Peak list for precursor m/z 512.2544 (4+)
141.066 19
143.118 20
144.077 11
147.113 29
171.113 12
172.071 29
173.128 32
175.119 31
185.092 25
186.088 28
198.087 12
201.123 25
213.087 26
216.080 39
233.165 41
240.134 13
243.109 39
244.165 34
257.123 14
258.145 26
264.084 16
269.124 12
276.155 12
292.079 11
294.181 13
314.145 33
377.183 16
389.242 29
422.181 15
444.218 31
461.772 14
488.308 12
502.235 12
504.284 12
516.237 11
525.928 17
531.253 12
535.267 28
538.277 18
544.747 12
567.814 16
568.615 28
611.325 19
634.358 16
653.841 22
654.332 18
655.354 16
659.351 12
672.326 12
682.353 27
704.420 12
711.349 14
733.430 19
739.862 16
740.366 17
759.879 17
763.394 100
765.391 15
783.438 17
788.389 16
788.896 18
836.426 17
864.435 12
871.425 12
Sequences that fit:
1. [+57.0215]-GGAAVDPDSGLEHSAHVLEK | 70%
Observed mass: 2044.988 Da
Fragment annotation:
* 243.11 = b3+
* 314.15 = b4+
* 172.07 = b2+
* 147.11 = y1+
* 389.24 = y3+
* 258.15 = y2-H2O+
* 653.84 = y12++
* 783.44 = y7+
* 759.88 = y14++
* 711.35 = y13++
* 488.31 = y4+
* 276.16 = y2+
* 144.08 = a2+

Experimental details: In terms of species, the sample is from Homo sapiens. Recorded for this sample: strain: HEK293T; material: cells; treatment: paclitaxel (mitotic arrest); time: mitosis; medium: DMEM with 10% fetal bovine serum; extract: anti-FLAG immunoprecipitation, in-gel digest. The protein sample was treated with trypsin for digestion. Instrument = Q Exactive HF; fragmentation = HCD.